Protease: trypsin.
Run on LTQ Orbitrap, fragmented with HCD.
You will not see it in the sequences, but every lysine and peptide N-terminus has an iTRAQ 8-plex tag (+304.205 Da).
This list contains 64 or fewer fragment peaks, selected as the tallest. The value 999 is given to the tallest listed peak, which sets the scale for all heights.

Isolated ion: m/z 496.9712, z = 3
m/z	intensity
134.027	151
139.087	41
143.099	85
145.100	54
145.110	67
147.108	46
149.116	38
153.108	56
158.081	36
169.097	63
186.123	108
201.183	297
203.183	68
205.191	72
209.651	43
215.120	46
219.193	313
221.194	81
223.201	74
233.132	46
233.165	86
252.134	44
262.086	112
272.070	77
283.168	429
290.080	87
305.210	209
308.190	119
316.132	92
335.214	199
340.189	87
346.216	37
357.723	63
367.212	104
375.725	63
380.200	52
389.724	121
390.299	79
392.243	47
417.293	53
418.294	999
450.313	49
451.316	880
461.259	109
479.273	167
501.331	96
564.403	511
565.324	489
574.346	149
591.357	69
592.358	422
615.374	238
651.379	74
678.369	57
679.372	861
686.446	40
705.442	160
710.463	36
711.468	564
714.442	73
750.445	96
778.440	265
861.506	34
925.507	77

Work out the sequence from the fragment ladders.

The uncharged mass of the precursor at m/z 496.9712 (3+) is 1487.892 Da.

y ladder (C-terminus first), start = water + proton (19.018):
y1 451.316: +432.298 = K(+304.21)
y2 564.403: +113.087 = L/I
y3 711.468: +147.065 = F
MH+ exceeds the last y ion by 777.43, corresponding to a stretch that the mass alone does not identify

b series, reading in from the N-terminus, initial value a proton (1.007):
b1 418.294: +417.287 = L/I with the terminal +304.21
b2 565.324: +147.030 = M(+15.99)
b3 679.372: +114.048 = N
b4 778.440: +99.068 = V
b5 925.507: +147.067 = F
Step from the last b ion to MH+ less water: 545.38 = a gap, perhaps K(+304.21) + L/I

The peptide LM[+15.9949]NVFLK is the match, with a theoretical mass of 1487.900 Da. Telling L from I takes more than these masses.

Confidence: firm
Peak labels: 262.09 -> int. M[+15.9949]N, 305.21 -> tag ion, 390.30 -> a1, 418.29 -> b1, 451.32 -> y1, 501.33 -> b2-CH4SO, 564.40 -> y2, 565.32 -> b2, 615.37 -> b3-CH4SO, 651.38 -> a3, 679.37 -> b3, 711.47 -> y3, 714.44 -> b4-CH4SO, 750.45 -> a4, 778.44 -> b4, 861.51 -> b5-CH4SO, 925.51 -> b5